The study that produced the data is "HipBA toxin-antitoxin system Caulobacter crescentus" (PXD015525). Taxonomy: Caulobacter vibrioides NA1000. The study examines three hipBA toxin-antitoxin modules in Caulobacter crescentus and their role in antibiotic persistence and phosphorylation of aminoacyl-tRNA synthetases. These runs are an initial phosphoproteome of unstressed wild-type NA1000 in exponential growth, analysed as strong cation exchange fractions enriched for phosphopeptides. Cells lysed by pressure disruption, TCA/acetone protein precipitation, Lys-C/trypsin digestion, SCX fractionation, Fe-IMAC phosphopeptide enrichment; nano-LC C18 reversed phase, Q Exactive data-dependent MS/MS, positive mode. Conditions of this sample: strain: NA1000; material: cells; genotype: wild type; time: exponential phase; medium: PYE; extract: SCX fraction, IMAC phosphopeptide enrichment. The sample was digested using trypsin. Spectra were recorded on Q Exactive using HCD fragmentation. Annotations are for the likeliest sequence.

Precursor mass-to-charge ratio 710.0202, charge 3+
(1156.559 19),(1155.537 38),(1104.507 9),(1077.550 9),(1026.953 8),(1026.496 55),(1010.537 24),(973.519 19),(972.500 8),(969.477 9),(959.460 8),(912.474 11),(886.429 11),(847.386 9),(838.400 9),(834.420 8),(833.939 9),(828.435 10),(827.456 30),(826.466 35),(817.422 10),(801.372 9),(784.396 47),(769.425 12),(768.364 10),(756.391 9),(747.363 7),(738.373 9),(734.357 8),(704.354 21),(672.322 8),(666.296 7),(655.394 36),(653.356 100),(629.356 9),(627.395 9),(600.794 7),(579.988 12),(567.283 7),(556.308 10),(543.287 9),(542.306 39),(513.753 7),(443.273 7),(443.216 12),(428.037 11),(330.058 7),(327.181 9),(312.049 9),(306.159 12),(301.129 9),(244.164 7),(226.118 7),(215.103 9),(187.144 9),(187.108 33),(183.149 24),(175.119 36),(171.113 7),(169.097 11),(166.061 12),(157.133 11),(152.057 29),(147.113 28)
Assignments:
  171.113 VA internal
  175.119 y1
  306.159 y2
  327.181 y5++
  443.216 y3
  513.753 y9++
  542.306 b6
  556.308 y4
  627.395 a7
  653.356 y5
  655.394 b7
  704.354 prec-NH3+++
  769.425 b8
  784.396 y6
  826.466 b9
  834.420 b17-H2O++
  969.477 y8
  973.519 b10
  1026.496 y9
  1155.537 y10
Peptide call: ARSGVAINGFEGGQMPLHMR (0.99)
Precursor error: -3.7 ppm
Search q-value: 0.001
Measured neutral mass: 2127.039 Da
Residues whose order the peaks leave open: A1-A6, G13-Q14